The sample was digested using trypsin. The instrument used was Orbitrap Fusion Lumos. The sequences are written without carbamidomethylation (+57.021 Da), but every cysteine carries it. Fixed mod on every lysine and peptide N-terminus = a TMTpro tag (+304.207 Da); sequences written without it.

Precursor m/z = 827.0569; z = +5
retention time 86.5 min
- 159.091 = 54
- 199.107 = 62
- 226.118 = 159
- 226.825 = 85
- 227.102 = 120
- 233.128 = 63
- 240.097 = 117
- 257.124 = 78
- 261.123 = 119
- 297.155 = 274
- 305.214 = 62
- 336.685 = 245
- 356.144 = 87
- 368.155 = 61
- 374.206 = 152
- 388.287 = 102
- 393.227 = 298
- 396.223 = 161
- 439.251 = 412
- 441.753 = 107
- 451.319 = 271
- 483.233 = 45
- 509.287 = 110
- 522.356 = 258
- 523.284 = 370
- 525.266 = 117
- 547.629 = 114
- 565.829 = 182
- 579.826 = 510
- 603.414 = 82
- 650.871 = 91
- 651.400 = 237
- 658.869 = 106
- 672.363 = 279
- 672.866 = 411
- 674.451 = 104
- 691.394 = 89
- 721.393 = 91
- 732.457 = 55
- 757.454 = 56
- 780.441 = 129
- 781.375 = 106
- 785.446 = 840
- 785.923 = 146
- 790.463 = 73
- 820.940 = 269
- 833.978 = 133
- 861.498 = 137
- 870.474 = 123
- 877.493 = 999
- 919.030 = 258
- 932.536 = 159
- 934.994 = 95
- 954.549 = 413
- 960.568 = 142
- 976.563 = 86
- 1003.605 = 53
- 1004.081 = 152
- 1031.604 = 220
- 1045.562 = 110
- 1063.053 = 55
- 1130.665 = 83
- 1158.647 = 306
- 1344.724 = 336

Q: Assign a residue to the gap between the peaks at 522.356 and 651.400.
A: It works out to 129.044, which fits glutamate (E) (residue mass 129.043).

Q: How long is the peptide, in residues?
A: It contains 28 residues.

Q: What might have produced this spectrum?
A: THEIPYIWPQAVEQQVAGLKEEVPEEAK
Posterior probability: 99%

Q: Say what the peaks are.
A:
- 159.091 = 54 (immonium W)
- 199.107 = 62 (PE-CO internal)
- 226.118 = 159 (PQ internal)
- 226.825 = 85 (?)
- 227.102 = 120 (PE internal)
- 233.128 = 63 (PY-CO internal)
- 240.097 = 117 (?)
- 257.124 = 78 (QQ internal)
- 261.123 = 119 (PY internal)
- 297.155 = 274 (PQA internal)
- 305.214 = 62 (intact tag)
- 336.685 = 245 (b3 2+)
- 356.144 = 87 (PEE internal)
- 368.155 = 61 (?)
- 374.206 = 152 (IPY internal)
- 388.287 = 102 (?)
- 393.227 = 298 (b4 2+)
- 396.223 = 161 (PQAV internal)
- 439.251 = 412 (y5 2+)
- 441.753 = 107 (b5 2+)
- 451.319 = 271 (y1)
- 483.233 = 45 (WPQA internal)
- 509.287 = 110 (?)
- 522.356 = 258 (y2)
- 523.284 = 370 (b6 2+)
- 525.266 = 117 (PQAVE internal)
- 547.629 = 114 (?)
- 565.829 = 182 (?)
- 579.826 = 510 (b7 2+)
- 603.414 = 82 (GLK internal)
- 650.871 = 91 (?)
- 651.400 = 237 (y3)
- 658.869 = 106 (?)
- 672.363 = 279 (b3)
- 672.866 = 411 (b8 2+)
- 674.451 = 104 (AGLK internal)
- 691.394 = 89 (KEE internal)
- 721.393 = 91 (b9 2+)
- 732.457 = 55 (GLKE internal)
- 757.454 = 56 (a4)
- 780.441 = 129 (y4)
- 781.375 = 106 (?)
- 785.446 = 840 (b4)
- 785.923 = 146 (?)
- 790.463 = 73 (KEEV internal)
- 820.940 = 269 (b11 2+)
- 833.978 = 133 (y9 2+)
- 861.498 = 137 (?)
- 870.474 = 123 (b12 2+)
- 877.493 = 999 (y5)
- 919.030 = 258 (y11 2+)
- 932.536 = 159 (?)
- 934.994 = 95 (b13 2+)
- 954.549 = 413 (y12 2+)
- 960.568 = 142 (?)
- 976.563 = 86 (y6)
- 1003.605 = 53 (?)
- 1004.081 = 152 (y13 2+)
- 1031.604 = 220 (?)
- 1045.562 = 110 (b6)
- 1063.053 = 55 (b15 2+)
- 1130.665 = 83 (?)
- 1158.647 = 306 (b7)
- 1344.724 = 336 (b8)

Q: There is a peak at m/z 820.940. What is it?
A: m/z 820.940 is identified as b11 2+, representing the first 11 residues (THEIPYIWPQA), charge 2+.

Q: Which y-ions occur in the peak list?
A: y1, y2, y3, y4, y5, y6, y9, y11, y12 and y13.

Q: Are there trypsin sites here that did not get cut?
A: Total missed: 1 (after K20).

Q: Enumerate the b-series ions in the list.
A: b3, b4, b5, b6, b7, b8, b9, b11, b12, b13 and b15.